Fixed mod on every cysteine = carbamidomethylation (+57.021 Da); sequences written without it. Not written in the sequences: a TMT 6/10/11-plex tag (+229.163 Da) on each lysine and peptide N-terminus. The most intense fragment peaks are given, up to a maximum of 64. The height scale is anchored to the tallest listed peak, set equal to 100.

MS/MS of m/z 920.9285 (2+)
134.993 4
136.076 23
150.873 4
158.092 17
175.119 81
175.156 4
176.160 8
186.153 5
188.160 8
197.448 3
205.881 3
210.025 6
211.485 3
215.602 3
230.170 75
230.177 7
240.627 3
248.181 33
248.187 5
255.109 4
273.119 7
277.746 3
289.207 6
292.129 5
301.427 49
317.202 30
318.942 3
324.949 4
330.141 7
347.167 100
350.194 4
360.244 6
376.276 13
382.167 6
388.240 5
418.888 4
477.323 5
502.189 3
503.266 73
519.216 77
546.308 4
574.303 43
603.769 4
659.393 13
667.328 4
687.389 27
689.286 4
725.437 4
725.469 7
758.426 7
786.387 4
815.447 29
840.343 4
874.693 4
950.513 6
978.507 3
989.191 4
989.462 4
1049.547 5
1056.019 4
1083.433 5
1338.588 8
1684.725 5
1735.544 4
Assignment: SADALAGYAASDGDGDR
Confidence: 0.99
Next best: nothing close
PTMs: only the fixed ones
Chemical formula: C72[13C]4H118N21[15N]O31
Precursor error: -0.7 ppm
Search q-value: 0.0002
Protein: Brain-enriched guanylate kinase-associated protein (Begain, Q68EF6)
Location: 514-530
Protein's organism: Mus musculus
Neutral mass: 1839.842 Da
Order not shown by the fragments: A10-D12, G13-D14, G15-D16
Identified fragments:
m/z 347.167: y3
m/z 175.119: y1
m/z 519.216: y5
m/z 230.170: tag ion
m/z 503.266: b3
m/z 574.303: b4
m/z 317.202: b1
m/z 815.447: b7
m/z 687.389: b5
m/z 136.076: imm Y
m/z 158.092: y1-NH3
m/z 659.393: a5
m/z 1338.588: y14
m/z 758.426: b6
m/z 273.119: y2-NH3
m/z 330.141: y3-NH3
m/z 289.207: a1
m/z 950.513: a8
m/z 360.244: a2
m/z 1083.433: y11
m/z 388.240: b2
m/z 292.129: int AGY
m/z 1049.547: b9
m/z 546.308: a4
m/z 502.189: y5-NH3
m/z 978.507: b8

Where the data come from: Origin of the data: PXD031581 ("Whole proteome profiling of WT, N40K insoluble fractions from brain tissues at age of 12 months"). Derived from Mus musculus. Peptides were generated by digestion with trypsin. The mass spectrometer used was Q Exactive HF, with HCD as the fragmentation method.